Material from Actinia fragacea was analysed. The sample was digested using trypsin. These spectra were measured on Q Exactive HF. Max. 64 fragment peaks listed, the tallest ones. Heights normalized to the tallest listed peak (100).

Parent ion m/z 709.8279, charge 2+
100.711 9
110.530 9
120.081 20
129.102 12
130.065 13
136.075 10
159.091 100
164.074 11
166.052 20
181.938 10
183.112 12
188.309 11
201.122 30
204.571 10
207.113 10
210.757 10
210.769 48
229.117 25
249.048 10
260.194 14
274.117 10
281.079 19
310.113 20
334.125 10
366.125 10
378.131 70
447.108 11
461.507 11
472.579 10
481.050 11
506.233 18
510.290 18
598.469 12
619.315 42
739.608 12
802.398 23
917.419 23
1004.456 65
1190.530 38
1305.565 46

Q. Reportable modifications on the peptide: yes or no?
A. Nope.

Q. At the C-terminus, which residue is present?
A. Lysine, i.e. K.

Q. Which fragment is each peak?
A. y2 (260.194); y4 (510.290); y6 (802.398); y7 (917.419); y8 (1004.456); y9 (1190.530); y10 (1305.565); b2 (229.117); y1-18 (129.102); a2 (201.122); int(WS) (274.117); int(SDY) (366.125); Y immonium (136.075); W immonium (159.091)

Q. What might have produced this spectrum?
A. IDWSDYESYLK (99%)

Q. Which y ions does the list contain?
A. y2, y4, y6, y7, y8, y9 and y10.

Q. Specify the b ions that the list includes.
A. b2.